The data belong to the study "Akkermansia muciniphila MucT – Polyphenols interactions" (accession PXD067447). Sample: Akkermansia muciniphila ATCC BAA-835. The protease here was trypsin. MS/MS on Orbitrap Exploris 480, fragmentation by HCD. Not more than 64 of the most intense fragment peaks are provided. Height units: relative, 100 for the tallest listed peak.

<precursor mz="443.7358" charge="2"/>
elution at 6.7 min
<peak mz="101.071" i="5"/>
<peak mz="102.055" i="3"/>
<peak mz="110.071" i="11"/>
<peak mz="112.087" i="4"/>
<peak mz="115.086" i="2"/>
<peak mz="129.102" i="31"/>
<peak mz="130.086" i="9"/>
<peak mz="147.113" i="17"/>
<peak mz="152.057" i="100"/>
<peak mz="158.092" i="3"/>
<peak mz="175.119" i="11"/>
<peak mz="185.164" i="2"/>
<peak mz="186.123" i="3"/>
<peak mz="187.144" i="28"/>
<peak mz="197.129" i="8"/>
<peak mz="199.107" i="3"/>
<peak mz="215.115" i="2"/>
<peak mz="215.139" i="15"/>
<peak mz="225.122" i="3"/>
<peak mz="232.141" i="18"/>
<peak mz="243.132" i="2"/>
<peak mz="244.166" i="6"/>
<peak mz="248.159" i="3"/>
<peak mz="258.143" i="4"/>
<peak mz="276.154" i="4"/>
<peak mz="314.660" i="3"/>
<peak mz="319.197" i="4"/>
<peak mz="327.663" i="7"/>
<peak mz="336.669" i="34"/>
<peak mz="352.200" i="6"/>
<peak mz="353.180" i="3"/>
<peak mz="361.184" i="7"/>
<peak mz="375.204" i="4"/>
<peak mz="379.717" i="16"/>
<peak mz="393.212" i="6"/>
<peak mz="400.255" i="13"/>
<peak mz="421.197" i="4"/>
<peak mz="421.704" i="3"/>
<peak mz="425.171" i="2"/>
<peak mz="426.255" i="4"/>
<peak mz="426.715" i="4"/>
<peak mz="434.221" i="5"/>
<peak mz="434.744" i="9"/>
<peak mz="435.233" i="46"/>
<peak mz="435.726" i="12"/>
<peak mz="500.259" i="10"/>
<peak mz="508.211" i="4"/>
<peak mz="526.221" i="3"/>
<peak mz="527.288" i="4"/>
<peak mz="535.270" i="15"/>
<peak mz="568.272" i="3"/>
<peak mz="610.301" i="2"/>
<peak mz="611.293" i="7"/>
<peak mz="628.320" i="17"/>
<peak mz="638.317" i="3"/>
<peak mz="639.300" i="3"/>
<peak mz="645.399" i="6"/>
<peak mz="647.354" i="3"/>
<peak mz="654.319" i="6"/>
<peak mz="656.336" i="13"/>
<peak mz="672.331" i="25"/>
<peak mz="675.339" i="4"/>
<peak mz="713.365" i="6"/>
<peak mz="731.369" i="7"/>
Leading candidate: TLHTDATK (confidence 99%)
Molecular formula: C37H63N11O14 | Calculated monoisotopic mass: 885.4556 Da | Error: +1.6 ppm | Source protein: Polyprenyl synthetase (Amuc_1597, B2ULN0) | Protein positions: 235-242 | Neutral mass: 885.457 Da
Peak annotations: Imm-H 110.07, y1-H2O 129.10, y1-NH3 130.09, y1 147.11, a2 187.14, b2-H2O 197.13, b2 215.14, y2 248.16, y3 319.20, y6-H2O 2+ 327.66, y6 2+ 336.67, b3 352.20, y7 2+ 393.21, y4 434.22, b4-H2O 435.23, y5 535.27, b5 568.27, y6-H2O 654.32, y6 672.33